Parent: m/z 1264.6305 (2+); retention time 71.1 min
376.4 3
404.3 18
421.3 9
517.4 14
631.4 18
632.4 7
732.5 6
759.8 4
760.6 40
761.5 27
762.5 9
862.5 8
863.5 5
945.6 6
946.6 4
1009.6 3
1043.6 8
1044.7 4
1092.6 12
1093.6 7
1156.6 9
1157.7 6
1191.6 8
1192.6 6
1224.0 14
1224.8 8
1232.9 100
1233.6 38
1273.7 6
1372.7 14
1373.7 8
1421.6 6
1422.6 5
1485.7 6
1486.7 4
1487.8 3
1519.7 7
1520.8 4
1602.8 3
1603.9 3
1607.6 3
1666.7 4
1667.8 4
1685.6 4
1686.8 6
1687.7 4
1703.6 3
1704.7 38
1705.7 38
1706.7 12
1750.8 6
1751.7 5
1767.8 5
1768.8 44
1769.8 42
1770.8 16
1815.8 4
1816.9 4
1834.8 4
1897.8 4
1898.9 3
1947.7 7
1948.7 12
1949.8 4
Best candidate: (+304.21)-VINEPGETEVFM(+15.99)TPQDFVR [confident, 99%]
Modifications: an iTRAQ 8-plex tag on the N-terminus and oxidation on M12
Calculated monoisotopic mass: 2527.2571 Da
Matched intensity: 40%
Backbone bonds with an ion: 11 of 18
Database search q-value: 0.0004
Protein: Calcium uptake protein 1, mitochondrial (Micu1, Q6P6Q9)
Residues the ladder does not order: P5-E7, T8-E9, P14-D16, F17-R19
Fragment ions: 1768.8 [y15]; 1769.8 [y15 13C]; 760.6 [b4]; 404.3 [b1]; 631.4 [b3]; 1372.7 [b10]; 517.4 [b2]; 421.3 [y3]; 1156.6 [y9]; 862.5 [y7]; 1373.7 [b10 13C]; 1043.6 [b7]; 632.4 [b3 13C]; 1157.7 [y9 13C]; 1485.7 [y12]; 732.5 [a4]; 1273.7 [b9]; 1767.8 [b13]; 863.5 [y7 13C]; 1666.7 [b12]; 1486.7 [y12 13C]; 1897.8 [y16]; 1044.7 [b7 13C]; 1667.8 [b12 13C]; 1009.6 [y8]; 376.4 [a1]; 1898.9 [y16 13C]

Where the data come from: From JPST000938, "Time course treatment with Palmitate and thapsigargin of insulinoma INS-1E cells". organism=Rattus rattus. Recorded for this sample: material: INS-1E insulinoma cells; strain: INS-1E. The peptides result from digestion with trypsin. Instrument: LTQ Orbitrap Velos, CID. Fragment tolerance: 0.5 m/z.